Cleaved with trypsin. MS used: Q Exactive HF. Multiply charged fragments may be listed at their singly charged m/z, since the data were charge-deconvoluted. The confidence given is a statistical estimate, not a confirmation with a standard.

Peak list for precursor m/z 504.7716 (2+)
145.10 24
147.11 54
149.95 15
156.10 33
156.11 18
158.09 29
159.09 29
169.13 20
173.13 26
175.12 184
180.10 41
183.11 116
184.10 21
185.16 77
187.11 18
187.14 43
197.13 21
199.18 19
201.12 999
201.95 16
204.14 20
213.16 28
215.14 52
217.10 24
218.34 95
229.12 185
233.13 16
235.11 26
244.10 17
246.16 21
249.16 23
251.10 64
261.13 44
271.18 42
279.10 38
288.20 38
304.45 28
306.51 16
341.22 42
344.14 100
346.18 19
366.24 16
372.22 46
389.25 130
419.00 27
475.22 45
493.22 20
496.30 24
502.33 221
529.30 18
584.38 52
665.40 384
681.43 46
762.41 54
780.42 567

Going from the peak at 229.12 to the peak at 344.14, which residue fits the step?
The gap is 115.02, which matches aspartate (D), residue mass 115.03.

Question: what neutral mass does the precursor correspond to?
The value is 1007.529 Da, the product of (m/z − 1.00728) and 2.

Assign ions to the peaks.
175.12	y1 +R
288.20	y2 +I
389.25	y3 +T
502.33	y4 +L
665.40	y5 +Y
780.42	y6 +D
229.12	b2 +DL
344.14	b3 +D
158.09	y1-NH3
271.18	y2-NH3
372.22	y3-NH3
762.41	y6-H2O
201.12	a2
187.14	internal LT-CO
197.13	internal LT-H2O
215.14	internal LT
251.10	internal DY-CO
279.10	internal DY

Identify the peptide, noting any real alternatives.
#1 DLDYLTIR (near certain)